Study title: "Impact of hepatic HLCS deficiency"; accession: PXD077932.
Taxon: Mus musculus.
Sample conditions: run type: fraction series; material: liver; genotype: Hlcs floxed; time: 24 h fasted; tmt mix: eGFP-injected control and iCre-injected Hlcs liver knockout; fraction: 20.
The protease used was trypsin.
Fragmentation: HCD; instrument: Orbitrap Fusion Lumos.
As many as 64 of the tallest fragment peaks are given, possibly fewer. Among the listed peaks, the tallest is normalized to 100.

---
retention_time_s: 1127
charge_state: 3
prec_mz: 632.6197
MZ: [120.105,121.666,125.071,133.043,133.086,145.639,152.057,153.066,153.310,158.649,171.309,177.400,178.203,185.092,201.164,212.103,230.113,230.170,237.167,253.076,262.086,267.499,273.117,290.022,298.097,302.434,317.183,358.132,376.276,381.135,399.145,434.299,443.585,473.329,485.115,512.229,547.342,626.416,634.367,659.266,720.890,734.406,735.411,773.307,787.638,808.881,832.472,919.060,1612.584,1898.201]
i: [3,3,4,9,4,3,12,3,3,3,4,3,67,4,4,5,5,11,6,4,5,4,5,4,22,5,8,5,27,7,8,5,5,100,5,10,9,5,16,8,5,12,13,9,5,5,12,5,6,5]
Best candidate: C[+57.0215]HTIM[+15.9949]NC[+57.0215]TQTC[+57.0215]PK[+229.1629] (secure)
Modified residues: carbamidomethylation on C1, oxidation on M5, carbamidomethylation on C7, carbamidomethylation on C11 and a TMT 6/10/11-plex tag on K13 | Precursor error: +0.6 ppm | Explained intensity: 50% | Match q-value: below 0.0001 | Protein match: Succinate dehydrogenase [ubiquinone] iron-sulfur subunit, mitochondrial (Sdhb, Q9CQA3) | Position in protein: 245-257 | Protein's organism: Mus musculus | Precursor neutral mass: 1894.837 Da | Residues the ladder does not order: C1-H2, C7-Q9
Peak identities:
a1	133.043
internal-TQ-H2O	212.103
internal-TQ	230.113
whole tag	230.170
y2²⁺	237.167
internal-M[+15.9949]N	262.086
b2	298.097
y3²⁺	317.183
y1	376.276
b3-H2O	381.135
b3	399.145
y2	473.329
b4	512.229
b5	659.266
y4	734.406
b6	773.307